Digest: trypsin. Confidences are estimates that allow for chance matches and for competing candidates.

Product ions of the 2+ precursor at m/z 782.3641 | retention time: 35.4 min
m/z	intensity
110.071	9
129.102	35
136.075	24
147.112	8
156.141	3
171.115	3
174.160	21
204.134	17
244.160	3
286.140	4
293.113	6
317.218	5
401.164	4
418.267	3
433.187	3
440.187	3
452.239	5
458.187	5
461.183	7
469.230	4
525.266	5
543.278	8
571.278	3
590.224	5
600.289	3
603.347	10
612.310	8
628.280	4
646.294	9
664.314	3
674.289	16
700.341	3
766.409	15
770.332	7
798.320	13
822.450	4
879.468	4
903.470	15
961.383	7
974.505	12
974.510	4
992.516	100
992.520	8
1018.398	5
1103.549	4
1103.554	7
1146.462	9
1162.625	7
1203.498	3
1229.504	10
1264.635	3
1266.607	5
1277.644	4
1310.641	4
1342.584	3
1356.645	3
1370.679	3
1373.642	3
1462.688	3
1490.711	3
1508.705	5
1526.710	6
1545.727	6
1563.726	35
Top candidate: [Gln->pyro-Glu]-QWYEAHYGQTLGK, 0.99
Modified residues: cyclisation to pyroglutamate on the N-terminus
Molecular formula: C73H98N18O21
Share of listed intensity explained: 47%
Cleavages seen: 11 of 12
Measured neutral mass: 1562.714 Da
Assignments:
110.071 → immonium H
129.102 → y(1)-H2O
136.075 → immonium Y
147.112 → y(1)
204.134 → y(2)
317.218 → y(3)
418.267 → y(4)
433.187 → a(3)
452.239 → y(8)++
461.183 → b(3)
590.224 → b(4)
603.347 → y(6)
766.409 → y(7)
798.320 → b(6)
903.470 → y(8)
961.383 → b(7)
974.505 → y(9)
1018.398 → b(8)
1103.549 → y(10)
1146.462 → b(9)
1229.504 → b(10)-H2O
1266.607 → y(11)
1342.584 → b(11)-H2O
1563.726 → precursor